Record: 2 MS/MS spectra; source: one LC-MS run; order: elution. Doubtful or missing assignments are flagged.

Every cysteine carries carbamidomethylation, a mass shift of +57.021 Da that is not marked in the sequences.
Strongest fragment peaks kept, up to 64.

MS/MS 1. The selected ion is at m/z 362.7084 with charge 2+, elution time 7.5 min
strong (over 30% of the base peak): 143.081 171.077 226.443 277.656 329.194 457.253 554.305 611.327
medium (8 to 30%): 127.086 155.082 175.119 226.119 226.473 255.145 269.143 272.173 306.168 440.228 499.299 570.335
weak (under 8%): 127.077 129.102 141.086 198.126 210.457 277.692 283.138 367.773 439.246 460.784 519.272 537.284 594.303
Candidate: GPAGLGPR
Estimated probability: 70%
Other contenders: PGLQGPR, probability 15%
More than one sequence is compatible with the scan.
Measured neutral mass: 723.402 Da
Explained peaks (best match): {"329.194": "y3", "127.086": "a2", "570.335": "y6", "155.082": "b2", "226.119": "b3", "499.299": "y5", "175.119": "y1", "272.173": "y2", "255.145": "y2-NH3", "283.138": "b4", "198.126": "a3"}

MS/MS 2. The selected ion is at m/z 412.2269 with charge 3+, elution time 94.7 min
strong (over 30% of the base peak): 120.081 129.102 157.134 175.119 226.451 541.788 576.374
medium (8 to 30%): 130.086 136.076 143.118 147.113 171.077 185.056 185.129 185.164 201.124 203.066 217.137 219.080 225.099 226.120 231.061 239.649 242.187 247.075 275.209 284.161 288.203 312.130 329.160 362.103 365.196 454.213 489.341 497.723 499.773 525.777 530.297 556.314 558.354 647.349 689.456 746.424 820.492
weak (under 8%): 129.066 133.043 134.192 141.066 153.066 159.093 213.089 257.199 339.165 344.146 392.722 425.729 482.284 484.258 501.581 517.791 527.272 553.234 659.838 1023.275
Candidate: ALDDMISTLKK
Estimated probability: 95%
Other contenders: -
Bonds covered: 7 of 10
Protein match: T-complex protein 1 subunit gamma (CCT3, P49368)
Protein positions: 129-139
Measured neutral mass: 1233.659 Da
Explained peaks: {"157.134": "a2", "129.102": "y1-H2O", "576.374": "y5", "689.456": "y6", "147.113": "y1", "362.103": "internal-DDM", "525.777": "y9^2+", "185.129": "b2", "275.209": "y2", "130.086": "y1-NH3", "820.492": "y7", "489.341": "y4", "257.199": "y2-H2O", "344.146": "internal-LDD"}

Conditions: The sample is from Homo sapiens. The study develops injectable hydrogels from decellularized human placental extracellular matrix, with and without tannic acid crosslinking, for wound healing. Proteomics was used to characterise the protein content of the decellularized placental matrix; the runs form no compared groups. The sample: material: decellularized placental extracellular matrix. Cleavage enzyme: trypsin. The experiment used Orbitrap Exploris 480 as its mass spectrometer.